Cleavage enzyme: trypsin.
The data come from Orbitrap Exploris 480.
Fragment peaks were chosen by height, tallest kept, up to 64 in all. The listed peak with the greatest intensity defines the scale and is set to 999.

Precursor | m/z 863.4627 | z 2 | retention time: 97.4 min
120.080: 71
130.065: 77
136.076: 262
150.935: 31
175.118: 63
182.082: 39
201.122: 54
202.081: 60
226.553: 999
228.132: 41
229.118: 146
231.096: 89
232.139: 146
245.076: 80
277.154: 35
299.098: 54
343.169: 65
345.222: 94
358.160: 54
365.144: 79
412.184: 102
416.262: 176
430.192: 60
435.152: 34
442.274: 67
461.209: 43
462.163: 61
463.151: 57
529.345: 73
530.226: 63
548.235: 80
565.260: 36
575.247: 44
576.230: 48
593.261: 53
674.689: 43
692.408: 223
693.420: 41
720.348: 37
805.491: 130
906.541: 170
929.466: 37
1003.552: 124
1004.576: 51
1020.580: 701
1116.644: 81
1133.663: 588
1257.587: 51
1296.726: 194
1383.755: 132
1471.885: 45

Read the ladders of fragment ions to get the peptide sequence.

The precursor's neutral mass is 1724.911 Da, given m/z 863.4627 and charge 2+.

y ladder from the C-terminus, baseline water + proton = 19.018:
y1 175.118: +156.100 = R
y2 232.139: +57.021 = G
y3 345.222: +113.083 = L/I
y4 416.262: +71.040 = A
y5 529.345: +113.083 = L/I
y6 692.408: +163.063 = Y
y7 805.491: +113.083 = L/I
y8 906.541: +101.050 = T
y9 1020.580: +114.039 = N
y10 1133.663: +113.083 = L/I
y11 1296.726: +163.063 = Y
y12 1383.755: +87.029 = S
Mass difference, last y ion to MH+: 342.16 = maybe R + W; order not shown

b fragments, read from the N-terminus, starting with one proton (1.007):
b2 229.118: +228.111 = maybe D + L/I, or E + V, or M + P; order not shown
b4 430.192: +201.074 = maybe N + S; order not shown
b5 593.261: +163.069 = Y

The complement of y 1383.755 lies 114.05 from b 229.118: N

So far the sequence reads (228.111 Da)NSYLNTLYLALGR, with masses in place of the unread parts. Mass does not tell L from I, so L stands for either.

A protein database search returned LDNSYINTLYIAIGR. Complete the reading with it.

228.111 = LD (calculated 228.111)
Calculated mass 1724.910 Da; observed 1724.911 Da.

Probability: 99%
Assigned peaks: 136.076 [immonium Y] | 175.118 [y1] | 201.122 [a2] | 202.081 [NS internal] | 228.132 [IN internal] | 229.118 [b2] | 232.139 [y2] | 277.154 [YI internal] | 345.222 [y3] | 365.144 [NSY internal] | 412.184 [b4-H2O] | 416.262 [y4] | 430.192 [b4] | 529.345 [y5] | 565.260 [a5] | 575.247 [b5-H2O] | 576.230 [b5-NH3] | 593.261 [b5] | 692.408 [y6] | 805.491 [y7] | 906.541 [y8] | 1003.552 [y9-NH3] | 1020.580 [y9] | 1116.644 [y10-NH3] | 1133.663 [y10] | 1296.726 [y11] | 1383.755 [y12]